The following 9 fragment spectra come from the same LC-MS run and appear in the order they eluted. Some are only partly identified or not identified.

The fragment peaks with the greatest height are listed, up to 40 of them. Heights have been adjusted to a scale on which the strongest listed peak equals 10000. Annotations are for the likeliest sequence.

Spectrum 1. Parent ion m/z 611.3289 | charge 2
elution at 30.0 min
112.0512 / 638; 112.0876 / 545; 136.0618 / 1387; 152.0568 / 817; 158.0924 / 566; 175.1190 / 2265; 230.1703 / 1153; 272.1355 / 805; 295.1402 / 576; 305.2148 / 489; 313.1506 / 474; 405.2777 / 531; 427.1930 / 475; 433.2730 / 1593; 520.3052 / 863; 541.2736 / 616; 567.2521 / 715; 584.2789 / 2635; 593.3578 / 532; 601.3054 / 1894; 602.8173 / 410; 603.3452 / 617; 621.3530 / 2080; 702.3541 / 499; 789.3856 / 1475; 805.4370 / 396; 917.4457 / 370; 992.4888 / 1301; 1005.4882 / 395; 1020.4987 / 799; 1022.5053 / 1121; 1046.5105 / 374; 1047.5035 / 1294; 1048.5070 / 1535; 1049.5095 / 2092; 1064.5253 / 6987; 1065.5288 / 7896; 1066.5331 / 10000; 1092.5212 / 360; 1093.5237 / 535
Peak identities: 112.0876 = imm(R-NH3), 158.0924 = y1-NH3, 175.1190 = y1, 272.1355 = y2-NH3, 295.1402 = PSQ-H2O internal, 305.2148 = intact tag, 313.1506 = PSQ internal, 405.2777 = a1, 427.1930 = PSQN internal, 433.2730 = b1, 520.3052 = b2, 584.2789 = y5-NH3, 593.3578 = a3, 601.3054 = y5, 602.8173 = parent-NH3++, 603.3452 = b3-H2O, 621.3530 = b3, 702.3541 = y6, 789.3856 = y7, 805.4370 = b5
Peptide: [TMTpro]-QSTPSQNR, very strong, 99%

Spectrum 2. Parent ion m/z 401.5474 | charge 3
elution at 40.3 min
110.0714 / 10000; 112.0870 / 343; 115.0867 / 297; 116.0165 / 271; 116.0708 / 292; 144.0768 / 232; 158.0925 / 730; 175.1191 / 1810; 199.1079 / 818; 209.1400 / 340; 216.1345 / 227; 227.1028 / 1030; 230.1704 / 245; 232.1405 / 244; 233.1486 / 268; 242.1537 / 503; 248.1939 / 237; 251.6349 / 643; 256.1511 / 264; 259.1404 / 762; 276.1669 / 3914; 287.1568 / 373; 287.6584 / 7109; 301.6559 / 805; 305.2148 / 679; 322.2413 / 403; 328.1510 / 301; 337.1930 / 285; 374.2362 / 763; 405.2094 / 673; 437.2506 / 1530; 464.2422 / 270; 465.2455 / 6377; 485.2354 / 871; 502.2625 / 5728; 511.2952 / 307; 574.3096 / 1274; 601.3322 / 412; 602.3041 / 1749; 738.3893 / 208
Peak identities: 110.0714 = imm(H), 112.0870 = imm(R-NH3), 158.0925 = y1-NH3, 175.1191 = y1, 199.1079 = PE-CO internal, 227.1028 = PE internal, 251.6349 = y4++, 259.1404 = y2-NH3, 276.1669 = y2, 301.6559 = b2++, 305.2148 = intact tag, 328.1510 = PET internal, 405.2094 = y3, 437.2506 = a1, 464.2422 = b5++, 465.2455 = b1, 485.2354 = y4-NH3, 502.2625 = y4, 574.3096 = a2, 601.3322 = y5, 602.3041 = b2, 738.3893 = y6
Peptide: [TMTpro]-C[Carbamidomethyl]HVPETR, very strong, 99%

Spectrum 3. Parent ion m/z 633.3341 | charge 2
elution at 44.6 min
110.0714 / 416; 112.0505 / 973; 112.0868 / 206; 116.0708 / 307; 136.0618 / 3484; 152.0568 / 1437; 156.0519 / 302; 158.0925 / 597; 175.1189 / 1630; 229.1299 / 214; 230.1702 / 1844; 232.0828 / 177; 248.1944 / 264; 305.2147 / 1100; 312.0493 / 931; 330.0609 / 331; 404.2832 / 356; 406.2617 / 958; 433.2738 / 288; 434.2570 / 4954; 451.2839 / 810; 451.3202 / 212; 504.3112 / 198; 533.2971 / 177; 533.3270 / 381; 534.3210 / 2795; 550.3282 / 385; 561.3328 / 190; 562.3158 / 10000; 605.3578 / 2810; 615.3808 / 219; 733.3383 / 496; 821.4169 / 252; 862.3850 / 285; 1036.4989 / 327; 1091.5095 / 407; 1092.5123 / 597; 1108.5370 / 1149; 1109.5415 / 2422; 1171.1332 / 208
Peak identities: 112.0868 = imm(R-NH3), 158.0925 = y1-NH3, 175.1189 = y1, 229.1299 = y2-NH3, 305.2147 = intact tag, 404.2832 = b1, 533.3270 = b2, 733.3383 = y6, 821.4169 = b4, 862.3850 = y7
Peptide: [TMTpro]-VEC[Carbamidomethyl]QAQAR, strong, 90%

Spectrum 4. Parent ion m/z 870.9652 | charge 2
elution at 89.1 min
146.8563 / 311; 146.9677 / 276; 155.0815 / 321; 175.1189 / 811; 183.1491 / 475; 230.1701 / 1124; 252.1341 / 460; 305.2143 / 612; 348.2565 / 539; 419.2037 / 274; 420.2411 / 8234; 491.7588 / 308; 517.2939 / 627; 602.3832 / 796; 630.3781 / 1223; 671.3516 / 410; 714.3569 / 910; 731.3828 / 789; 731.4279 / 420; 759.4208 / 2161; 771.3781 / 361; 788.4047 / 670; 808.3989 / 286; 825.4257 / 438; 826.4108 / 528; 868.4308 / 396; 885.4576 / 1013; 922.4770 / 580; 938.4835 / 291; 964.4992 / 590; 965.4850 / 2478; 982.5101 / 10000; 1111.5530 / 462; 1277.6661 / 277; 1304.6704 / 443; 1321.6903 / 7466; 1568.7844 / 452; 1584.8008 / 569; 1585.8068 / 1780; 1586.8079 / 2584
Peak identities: 155.0815 = PG internal, 175.1189 = y1, 252.1341 = PPG internal, 305.2143 = intact tag, 419.2037 = y3-NH3, 420.2411 = b1, 491.7588 = y9++, 517.2939 = b2, 602.3832 = a3, 630.3781 = b3, 714.3569 = y6-NH3, 731.3828 = y6, 731.4279 = a4, 759.4208 = b4, 771.3781 = y7-NH3, 788.4047 = y7, 868.4308 = y8-NH3, 885.4576 = y8, 964.4992 = y9-H2O, 965.4850 = y9-NH3, 982.5101 = y9, 1111.5530 = y10, 1304.6704 = y12-NH3, 1321.6903 = y12
Peptide: [TMTpro]-DPIEPPGPPTNFR, very strong, 99%

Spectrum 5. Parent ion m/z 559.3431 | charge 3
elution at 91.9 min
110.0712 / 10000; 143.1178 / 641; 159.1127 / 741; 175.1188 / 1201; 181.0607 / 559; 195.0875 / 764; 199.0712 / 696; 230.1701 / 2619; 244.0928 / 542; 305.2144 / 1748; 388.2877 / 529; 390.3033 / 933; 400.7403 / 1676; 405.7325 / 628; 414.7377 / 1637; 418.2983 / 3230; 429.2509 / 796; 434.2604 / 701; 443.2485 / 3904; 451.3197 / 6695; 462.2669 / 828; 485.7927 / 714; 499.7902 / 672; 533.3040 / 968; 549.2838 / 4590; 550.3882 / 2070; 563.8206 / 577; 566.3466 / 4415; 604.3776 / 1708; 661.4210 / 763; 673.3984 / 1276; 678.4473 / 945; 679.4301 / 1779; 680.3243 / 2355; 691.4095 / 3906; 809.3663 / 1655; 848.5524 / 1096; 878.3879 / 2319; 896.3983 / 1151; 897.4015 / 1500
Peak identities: 110.0712 = imm(H), 195.0875 = HG internal, 305.2144 = intact tag, 390.3033 = a1, 405.7325 = b4-H2O++, 414.7377 = b4++, 418.2983 = b1, 443.2485 = b5++, 451.3197 = y1, 499.7902 = b6++, 550.3882 = y2, 563.8206 = b7++, 604.3776 = b2, 661.4210 = y3-NH3, 673.3984 = b3-H2O, 678.4473 = y3, 691.4095 = b3, 848.5524 = y5
Peptide: [TMTpro]-IWSHGLQVK[TMTpro], very strong, 99%
Another precursor seems to contribute: [TMTpro]-EDMESVLDK[TMTpro] (3+), giving 549.2838 = b2, 566.3466 = y2, 679.4301 = y3, 680.3243 = b3, 809.3663 = b4, 896.3983 = b5

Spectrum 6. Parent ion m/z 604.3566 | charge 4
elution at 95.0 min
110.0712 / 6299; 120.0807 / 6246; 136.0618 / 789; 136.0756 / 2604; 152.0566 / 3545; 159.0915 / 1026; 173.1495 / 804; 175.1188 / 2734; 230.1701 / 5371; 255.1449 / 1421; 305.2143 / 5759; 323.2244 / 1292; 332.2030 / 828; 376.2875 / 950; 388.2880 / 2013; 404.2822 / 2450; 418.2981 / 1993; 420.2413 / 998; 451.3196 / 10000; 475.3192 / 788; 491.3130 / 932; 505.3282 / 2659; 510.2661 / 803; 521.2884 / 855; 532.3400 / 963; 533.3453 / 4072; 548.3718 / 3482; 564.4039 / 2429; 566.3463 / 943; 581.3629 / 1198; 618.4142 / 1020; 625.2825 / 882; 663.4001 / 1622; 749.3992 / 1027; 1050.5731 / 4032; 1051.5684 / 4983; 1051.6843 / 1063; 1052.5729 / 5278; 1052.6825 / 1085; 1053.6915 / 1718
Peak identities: 110.0712 = imm(H), 120.0807 = imm(F), 305.2143 = intact tag, 376.2875 = a1, 404.2822 = b1, 451.3196 = y1, 505.3282 = b2, 548.3718 = y2, 618.4142 = b3
Peptide: [TMTpro]-VTILC[Carbamidomethyl]DK[TMTpro]FSGHPK[TMTpro], strong, 90%

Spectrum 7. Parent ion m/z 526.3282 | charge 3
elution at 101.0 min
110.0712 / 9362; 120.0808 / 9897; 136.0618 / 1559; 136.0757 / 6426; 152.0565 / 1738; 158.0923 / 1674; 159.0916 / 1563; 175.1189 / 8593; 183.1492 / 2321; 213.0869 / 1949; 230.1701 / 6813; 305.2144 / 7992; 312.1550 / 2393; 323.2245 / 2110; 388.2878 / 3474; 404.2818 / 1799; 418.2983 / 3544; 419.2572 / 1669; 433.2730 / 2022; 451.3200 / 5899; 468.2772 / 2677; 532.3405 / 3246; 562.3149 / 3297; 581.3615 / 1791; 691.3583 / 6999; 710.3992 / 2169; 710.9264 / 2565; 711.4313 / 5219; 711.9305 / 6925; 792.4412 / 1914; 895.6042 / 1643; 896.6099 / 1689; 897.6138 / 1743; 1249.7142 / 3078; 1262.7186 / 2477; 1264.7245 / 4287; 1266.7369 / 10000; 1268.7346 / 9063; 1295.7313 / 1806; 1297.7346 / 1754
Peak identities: 120.0808 = imm(F), 136.0757 = imm(Y), 158.0923 = y1-NH3, 175.1189 = y1, 305.2144 = intact tag, 468.2772 = b1, 581.3615 = b2, 710.3992 = b3
Peptide: [TMTpro]-YLEFLK[TMTpro]R, strong, 95%

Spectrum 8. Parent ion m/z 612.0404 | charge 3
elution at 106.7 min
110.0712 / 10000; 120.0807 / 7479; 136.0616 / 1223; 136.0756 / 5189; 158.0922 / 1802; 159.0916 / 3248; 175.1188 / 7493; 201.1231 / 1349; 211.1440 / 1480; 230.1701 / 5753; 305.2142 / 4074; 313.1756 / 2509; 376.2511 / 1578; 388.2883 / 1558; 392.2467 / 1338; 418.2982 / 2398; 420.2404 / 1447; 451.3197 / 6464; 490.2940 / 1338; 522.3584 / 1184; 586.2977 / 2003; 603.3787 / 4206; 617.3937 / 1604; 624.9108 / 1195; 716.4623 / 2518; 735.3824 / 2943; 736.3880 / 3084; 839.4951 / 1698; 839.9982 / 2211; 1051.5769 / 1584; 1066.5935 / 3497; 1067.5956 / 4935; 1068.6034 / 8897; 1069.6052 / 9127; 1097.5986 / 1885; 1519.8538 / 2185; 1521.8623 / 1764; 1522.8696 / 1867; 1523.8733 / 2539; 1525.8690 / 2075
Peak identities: 120.0807 = imm(F), 136.0756 = imm(Y), 158.0922 = y1-NH3, 175.1188 = y1, 305.2142 = intact tag, 586.2977 = y4, 624.9108 = b6++, 1097.5986 = y9
Peptide: [TMTpro]-K[TMTpro]AVVLEYFTR, moderate, 75%; [TMTpro]-ALGIGVYPVRMVVR, very weak, 5%

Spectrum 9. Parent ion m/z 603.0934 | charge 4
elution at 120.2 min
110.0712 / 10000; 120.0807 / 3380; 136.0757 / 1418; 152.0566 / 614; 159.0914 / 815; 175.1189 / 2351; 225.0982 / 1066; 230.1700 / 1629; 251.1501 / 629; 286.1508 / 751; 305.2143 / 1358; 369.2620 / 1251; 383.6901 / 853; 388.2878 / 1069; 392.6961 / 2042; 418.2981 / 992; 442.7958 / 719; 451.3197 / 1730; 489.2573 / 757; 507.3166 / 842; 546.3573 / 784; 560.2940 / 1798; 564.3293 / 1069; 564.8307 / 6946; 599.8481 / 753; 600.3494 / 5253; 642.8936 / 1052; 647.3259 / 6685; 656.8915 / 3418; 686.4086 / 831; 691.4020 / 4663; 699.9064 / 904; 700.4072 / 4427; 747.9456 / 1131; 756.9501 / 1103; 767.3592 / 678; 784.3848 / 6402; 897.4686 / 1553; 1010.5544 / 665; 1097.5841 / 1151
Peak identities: 110.0712 = imm(H), 120.0807 = imm(F), 159.0914 = imm(W), 175.1189 = y1, 225.0982 = HS internal, 251.1501 = IH internal, 286.1508 = y2-NH3, 305.2143 = intact tag, 369.2620 = b1++, 383.6901 = y6-H2O++, 392.6961 = y6++, 442.7958 = b2++, 489.2573 = y3, 507.3166 = b3++, 560.2940 = y4, 564.8307 = b4++, 600.3494 = b5++, 647.3259 = y5, 656.8915 = b6++, 691.4020 = b7-H2O++, 700.4072 = b7++, 747.9456 = b8-H2O++, 756.9501 = b8++, 767.3592 = y6-NH3, 784.3848 = y6, 897.4686 = y7, 1010.5544 = y8, 1097.5841 = y9
Peptide: [TMTpro]-K[TMTpro]FEDALSLIHSAWQR, very strong, 99%

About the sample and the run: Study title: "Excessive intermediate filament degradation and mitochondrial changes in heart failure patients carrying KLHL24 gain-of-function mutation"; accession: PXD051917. The sample comes from Homo sapiens. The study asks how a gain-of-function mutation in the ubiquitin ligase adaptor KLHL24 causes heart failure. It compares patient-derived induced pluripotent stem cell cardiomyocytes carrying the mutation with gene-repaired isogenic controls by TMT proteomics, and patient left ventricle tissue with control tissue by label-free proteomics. Proteolytic enzyme: trypsin. Instrument: Orbitrap Exploris 480; fragmentation: HCD.